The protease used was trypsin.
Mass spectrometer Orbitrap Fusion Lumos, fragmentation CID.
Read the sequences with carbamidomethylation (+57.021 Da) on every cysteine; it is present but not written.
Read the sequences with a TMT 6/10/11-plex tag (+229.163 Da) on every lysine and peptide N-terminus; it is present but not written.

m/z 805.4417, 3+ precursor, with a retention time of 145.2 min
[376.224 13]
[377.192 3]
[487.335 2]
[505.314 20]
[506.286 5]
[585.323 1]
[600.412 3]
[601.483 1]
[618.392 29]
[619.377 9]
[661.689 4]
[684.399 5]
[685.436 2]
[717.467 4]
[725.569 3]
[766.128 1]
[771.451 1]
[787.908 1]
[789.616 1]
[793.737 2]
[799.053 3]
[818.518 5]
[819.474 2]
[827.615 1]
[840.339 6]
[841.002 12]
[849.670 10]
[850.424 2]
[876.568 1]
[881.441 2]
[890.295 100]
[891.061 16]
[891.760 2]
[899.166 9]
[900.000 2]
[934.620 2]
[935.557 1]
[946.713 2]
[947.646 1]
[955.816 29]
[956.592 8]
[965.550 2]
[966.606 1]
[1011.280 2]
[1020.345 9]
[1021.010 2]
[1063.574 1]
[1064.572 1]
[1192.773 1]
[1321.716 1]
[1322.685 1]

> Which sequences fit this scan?
ELLVSYEEEQFTVLEK
Confidence: very strong, 99%

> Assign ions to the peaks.
505.314: y2
600.412: y3-H2O
618.392: y3
717.467: y4
771.451: b5
818.518: y5
965.550: y6
1063.574: b7
1064.572: b7 isotope
1321.716: b9

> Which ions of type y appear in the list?
y2, y3, y4, y5 and y6.

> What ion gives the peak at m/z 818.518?
The peak at m/z 818.518 is the ion y5, which here means the last 5 residues (TVLEK), charge 1+.